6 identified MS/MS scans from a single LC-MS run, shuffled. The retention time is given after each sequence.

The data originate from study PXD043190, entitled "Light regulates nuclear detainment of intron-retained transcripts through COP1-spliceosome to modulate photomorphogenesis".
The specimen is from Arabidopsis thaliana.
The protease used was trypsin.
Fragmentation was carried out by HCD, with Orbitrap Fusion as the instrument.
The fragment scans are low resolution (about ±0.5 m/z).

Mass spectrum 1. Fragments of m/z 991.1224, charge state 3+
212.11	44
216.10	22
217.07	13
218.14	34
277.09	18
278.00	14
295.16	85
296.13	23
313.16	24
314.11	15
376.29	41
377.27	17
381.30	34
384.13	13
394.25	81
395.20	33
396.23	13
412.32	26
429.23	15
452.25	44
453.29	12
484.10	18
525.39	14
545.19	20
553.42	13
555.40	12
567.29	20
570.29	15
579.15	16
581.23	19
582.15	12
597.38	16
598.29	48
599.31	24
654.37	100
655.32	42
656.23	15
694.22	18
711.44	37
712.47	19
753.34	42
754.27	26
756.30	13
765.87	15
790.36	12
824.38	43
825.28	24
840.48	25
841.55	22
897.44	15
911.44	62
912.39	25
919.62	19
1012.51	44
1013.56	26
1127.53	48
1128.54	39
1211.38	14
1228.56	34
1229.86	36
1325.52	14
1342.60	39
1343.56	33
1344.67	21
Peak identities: y2 +AK (218.14), y3 +Y (381.30), y4 +A (452.25), y5 +D (567.29), y6 +S (654.37), y7 +V (753.34), y8 +A (824.38), y9 +S (911.44), y10 +T (1012.51), y11 +D (1127.53), y12 +T (1228.56), y13 +N (1342.60), b2 +NP (212.11), b3 +T (313.16), b4 +V (412.32), b5 +W (598.29), b6 +L (711.44), b7 +E (840.48), b8 +G (897.44), b3-H2O (295.16), b4-H2O (394.25), b5-NH3 (581.23), a5 (570.29), y4+i (453.29), b5+i (599.31), y6+i (655.32), b6+i (712.47), y7+i (754.27), y8+i (825.28), y9+i (912.39), y10+i (1013.56), y11+i (1128.54), y13+i (1343.56)
Rank 1: NPTVWLEGSTGSSQNANTDTSAVSDAYAK, probability 99%
Recorded at 56.5 min

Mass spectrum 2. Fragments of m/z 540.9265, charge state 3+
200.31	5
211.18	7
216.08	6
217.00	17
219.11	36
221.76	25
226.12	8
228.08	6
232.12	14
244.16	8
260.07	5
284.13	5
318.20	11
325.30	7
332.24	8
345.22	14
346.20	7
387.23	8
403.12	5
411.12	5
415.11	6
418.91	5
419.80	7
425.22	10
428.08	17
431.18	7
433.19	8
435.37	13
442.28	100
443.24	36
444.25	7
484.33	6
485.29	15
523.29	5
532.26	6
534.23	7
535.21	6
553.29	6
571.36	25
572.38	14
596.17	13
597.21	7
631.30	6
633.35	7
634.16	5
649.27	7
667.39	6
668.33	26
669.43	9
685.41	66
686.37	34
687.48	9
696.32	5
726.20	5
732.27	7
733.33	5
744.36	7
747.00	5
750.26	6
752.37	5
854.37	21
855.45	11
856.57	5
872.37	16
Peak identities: y2 +GR (232.12), y3 +L (345.22), y4 +P (442.28), y4^2 (221.76), y5 +E (571.36), y6 +N (685.41), b2 +FA (219.11), b3 +V (318.20), b5 +SE (534.23), b6 +D (649.27), b7 +T (750.26), y4-NH3 (425.22), y5-H2O (553.29), y6-H2O (667.39), y6-NH3 (668.33), b4-H2O (387.23), b6-H2O (631.30), b7-H2O (732.27), y4+i (443.24), y6-NH3+i (669.43), y6+i (686.37)
Rank 1: FAVSEDTWNEPLGR, probability 99%
Recorded at 58.6 min

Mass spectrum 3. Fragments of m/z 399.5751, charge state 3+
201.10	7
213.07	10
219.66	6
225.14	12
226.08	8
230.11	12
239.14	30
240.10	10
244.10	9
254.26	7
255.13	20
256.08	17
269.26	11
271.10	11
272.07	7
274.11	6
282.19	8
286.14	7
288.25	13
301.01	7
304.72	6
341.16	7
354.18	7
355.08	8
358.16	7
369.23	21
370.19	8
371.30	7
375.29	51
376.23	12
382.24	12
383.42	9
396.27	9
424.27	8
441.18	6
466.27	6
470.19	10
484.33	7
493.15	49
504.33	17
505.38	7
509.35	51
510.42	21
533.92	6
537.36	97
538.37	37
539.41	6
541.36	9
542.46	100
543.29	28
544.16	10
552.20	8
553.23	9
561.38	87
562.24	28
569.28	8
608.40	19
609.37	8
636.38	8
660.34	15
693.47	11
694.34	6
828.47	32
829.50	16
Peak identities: y2 +IR (288.25), y3 +S (375.29), y4 +E (504.33), y5 +G (561.38), y6 +V (660.34), y8 +PA (828.47), y9^2 +R (493.15), y10^2 +V (542.46), b3 +IVR (369.23), b4 +P (466.27), b5 +A (537.36), b5^2 (269.26), b6 +V (636.38), b7 +G (693.47), y3+i (376.23), y4+i (505.38), b5+i (538.37), y5+i (562.24), b7+i (694.34), y8+i (829.50)
Rank 1: IVRPAVGESIR, probability 99%
Recorded at 33.6 min

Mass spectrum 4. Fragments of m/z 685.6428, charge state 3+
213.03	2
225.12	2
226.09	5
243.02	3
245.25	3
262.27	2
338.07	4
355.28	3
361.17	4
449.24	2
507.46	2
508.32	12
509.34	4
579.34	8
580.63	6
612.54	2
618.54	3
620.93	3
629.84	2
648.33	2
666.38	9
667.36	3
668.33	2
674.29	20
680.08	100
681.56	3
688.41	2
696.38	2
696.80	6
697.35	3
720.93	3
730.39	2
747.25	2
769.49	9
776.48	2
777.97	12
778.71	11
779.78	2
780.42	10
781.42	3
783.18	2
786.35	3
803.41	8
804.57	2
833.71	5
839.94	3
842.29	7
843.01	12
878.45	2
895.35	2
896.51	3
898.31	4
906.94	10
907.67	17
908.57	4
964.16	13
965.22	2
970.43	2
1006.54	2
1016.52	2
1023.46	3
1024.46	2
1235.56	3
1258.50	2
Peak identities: y2 +SR (262.27), y3 +V (361.17), y4 +F (508.32), y5 +A (579.34), y6 +S (666.38), y7 +N (780.42), y8 +D (895.35), y9 +Q (1023.46), y11 +PD (1235.56), y11^2 (618.54), y12^2 +R (696.38), y13^2 +Y (777.97), y15^2 +EE (906.94), y16^2 +N (964.16), b2 +QN (243.02), y6-H2O (648.33), b2-H2O (225.12), b2-NH3 (226.09), b6-NH3 (803.41), b10-NH3 (1258.50), precursor-H2O^3 (680.08), y4+i (509.34), y6+i (667.36), y7+i (781.42), b6-NH3+i (804.57), y9+i (1024.46)
Rank 1: QNEEYRPDQDNSAFVSR, probability 99%
Recorded at 35.6 min

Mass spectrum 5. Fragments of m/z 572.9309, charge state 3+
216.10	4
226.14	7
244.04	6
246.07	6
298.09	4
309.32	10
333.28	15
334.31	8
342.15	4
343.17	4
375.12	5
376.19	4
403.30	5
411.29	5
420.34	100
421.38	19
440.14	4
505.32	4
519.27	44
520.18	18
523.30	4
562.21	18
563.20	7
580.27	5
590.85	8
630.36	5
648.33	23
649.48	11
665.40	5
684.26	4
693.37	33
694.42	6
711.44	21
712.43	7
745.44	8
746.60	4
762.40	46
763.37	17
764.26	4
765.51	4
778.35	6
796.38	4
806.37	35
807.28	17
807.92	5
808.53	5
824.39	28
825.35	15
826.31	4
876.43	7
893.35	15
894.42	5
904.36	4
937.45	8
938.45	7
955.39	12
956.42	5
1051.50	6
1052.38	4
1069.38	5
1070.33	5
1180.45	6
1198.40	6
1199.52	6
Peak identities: y3 +GTR (333.28), y4 +S (420.34), y5 +V (519.27), y6 +E (648.33), y7 +N (762.40), y8 +M (893.35), b5 (523.30), b6 +G (580.27), b7 +M (711.44), b8 +L (824.39), b9 +M (955.39), b10 +N (1069.38), y6-H2O (630.36), y7-NH3 (745.44), y8-NH3 (876.43), b6-H2O (562.21), b8-H2O (806.37), b9-H2O (937.45), b10-H2O (1051.50), b11-H2O^2 (590.85), y4+i (421.38), y5+i (520.18), b7+i (712.43), y7-NH3+i (746.60), y7+i (763.37), b8-H2O+i (807.28), b8+i (825.35), y8+i (894.42), b9+i (956.42), b10-H2O+i (1052.38)
Rank 1: EGAQHGMLMNEVSGTR, probability 99%
Recorded at 37.4 min

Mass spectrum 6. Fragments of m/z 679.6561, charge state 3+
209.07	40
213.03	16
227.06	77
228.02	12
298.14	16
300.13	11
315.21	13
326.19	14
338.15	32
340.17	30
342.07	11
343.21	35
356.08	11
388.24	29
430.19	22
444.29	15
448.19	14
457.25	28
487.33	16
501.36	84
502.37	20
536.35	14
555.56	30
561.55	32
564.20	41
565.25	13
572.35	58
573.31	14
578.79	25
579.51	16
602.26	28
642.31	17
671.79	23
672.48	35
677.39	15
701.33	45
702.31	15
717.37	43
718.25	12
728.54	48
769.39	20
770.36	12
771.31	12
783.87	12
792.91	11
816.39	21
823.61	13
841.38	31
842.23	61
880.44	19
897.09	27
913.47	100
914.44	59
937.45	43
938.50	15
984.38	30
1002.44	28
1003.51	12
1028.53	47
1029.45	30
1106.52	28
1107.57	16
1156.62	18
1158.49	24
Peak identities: y3 +PAR (343.21), y4 +T (444.29), y5 +G (501.36), y6 +A (572.35), y7 +E (701.33), y8 +D (816.39), y9 +P (913.47), y9^2 (457.25), y10 +D (1028.53), y11 +K (1156.62), y11^2 (578.79), y12^2 +W (671.79), y13^2 +I (728.54), y14^2 +E (792.91), y15^2 +P (841.38), y15^3 (561.55), b2 +EP (227.06), b3 +E (356.08), y3-NH3 (326.19), b2-H2O (209.07), b3-H2O (338.15), b6-H2O (677.39), b9-H2O (1106.52), y5+i (502.37), y6+i (573.31), y7+i (702.31), y9+i (914.44), y10+i (1029.45), b9-H2O+i (1107.57)
Rank 1: EPEPEIWKDPDEAGTPAR, probability 99%
Recorded at 46.2 min